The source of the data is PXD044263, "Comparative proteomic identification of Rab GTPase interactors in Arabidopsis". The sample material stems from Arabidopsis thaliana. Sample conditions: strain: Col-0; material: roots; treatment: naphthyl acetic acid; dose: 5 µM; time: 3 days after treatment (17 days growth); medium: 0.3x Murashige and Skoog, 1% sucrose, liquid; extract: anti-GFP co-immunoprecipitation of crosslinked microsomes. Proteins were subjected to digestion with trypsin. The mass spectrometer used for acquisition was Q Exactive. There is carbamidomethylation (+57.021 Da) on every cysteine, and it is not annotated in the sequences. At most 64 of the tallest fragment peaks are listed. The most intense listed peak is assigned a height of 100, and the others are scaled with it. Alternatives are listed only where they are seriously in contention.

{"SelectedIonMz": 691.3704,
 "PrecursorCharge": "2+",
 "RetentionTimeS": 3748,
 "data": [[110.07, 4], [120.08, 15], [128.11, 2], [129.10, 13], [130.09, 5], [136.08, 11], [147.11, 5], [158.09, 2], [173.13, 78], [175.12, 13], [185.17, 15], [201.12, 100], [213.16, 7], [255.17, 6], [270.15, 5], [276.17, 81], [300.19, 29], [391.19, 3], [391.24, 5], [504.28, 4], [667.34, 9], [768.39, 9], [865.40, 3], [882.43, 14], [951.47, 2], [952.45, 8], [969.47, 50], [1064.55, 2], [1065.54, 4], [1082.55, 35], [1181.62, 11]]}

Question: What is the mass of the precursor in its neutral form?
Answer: M = (m/z − 1.00728) × 2 = 1380.726 Da.

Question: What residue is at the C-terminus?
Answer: R, that is, arginine.

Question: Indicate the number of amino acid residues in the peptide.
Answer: Residues: 12.

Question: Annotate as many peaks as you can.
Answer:
  136.08 immonium Y
  158.09 y1-NH3
  173.13 a2
  175.12 y1
  185.17 internal LV-CO
  201.12 b2
  213.16 internal LV
  276.17 y2
  300.19 b3
  391.19 y3
  504.28 y4
  667.34 y5
  768.39 y6
  865.40 y7-NH3
  882.43 y7
  952.45 y8-NH3
  969.47 y8
  1082.55 y9
  1181.62 y10

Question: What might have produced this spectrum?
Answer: SLVLSNTYLDTR - 99%